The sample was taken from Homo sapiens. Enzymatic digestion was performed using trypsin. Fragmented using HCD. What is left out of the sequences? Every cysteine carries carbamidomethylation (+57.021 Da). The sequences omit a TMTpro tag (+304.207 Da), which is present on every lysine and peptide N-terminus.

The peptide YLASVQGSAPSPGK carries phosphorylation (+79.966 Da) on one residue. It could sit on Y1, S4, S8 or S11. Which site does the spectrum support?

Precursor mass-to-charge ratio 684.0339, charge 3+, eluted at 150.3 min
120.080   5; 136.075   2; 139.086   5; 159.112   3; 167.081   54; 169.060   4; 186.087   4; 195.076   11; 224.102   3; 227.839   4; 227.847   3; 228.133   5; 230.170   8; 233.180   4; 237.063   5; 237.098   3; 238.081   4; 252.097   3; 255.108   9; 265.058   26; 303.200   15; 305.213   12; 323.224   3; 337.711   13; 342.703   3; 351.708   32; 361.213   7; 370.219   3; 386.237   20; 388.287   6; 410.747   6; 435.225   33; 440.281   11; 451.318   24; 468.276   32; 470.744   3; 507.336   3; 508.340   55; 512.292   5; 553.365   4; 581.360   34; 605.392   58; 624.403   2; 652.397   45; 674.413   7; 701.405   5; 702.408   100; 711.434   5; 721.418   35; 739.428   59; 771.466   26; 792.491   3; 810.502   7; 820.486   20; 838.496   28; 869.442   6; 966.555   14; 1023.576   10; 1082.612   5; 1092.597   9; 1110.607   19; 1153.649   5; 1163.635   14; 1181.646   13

Localization to S11 is in line with y5^2 at 435.225, b8 at 1110.607 and b9 at 1181.646; localization to S8 is not. ion(s): y5^2 at 435.225, b4 at 739.428 and b5 at 838.496 | fits: S11 | does not fit: S4. Ion evidence (b2 at 581.360, b3 at 652.397 and b4 at 739.428) fits S11, not Y1. Result: site S11, YLASVQGSAPS[Phospho]PGK.

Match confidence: 99%
Ion assignments:
136.075,Y immonium
186.087,QG internal
228.133,VQ internal
237.063,PS[Phospho]-CO internal
265.058,PS[Phospho] internal
303.200,y3^2
305.213,tag ion
337.711,y4-H3PO4^2
386.237,y5-H3PO4^2
435.225,y5^2
440.281,a1
451.318,y1
468.276,b1
470.744,y6^2
508.340,y2
553.365,a2
581.360,b2
605.392,y3
624.403,a3
652.397,b3
674.413,y4-H3PO4
711.434,a4
721.418,b4-H2O
739.428,b4
771.466,y5-H3PO4
810.502,a5
820.486,b5-H2O
838.496,b5
869.442,y5
966.555,b6
1023.576,b7
1082.612,a8
1092.597,b8-H2O
1110.607,b8
1153.649,a9
1163.635,b9-H2O
1181.646,b9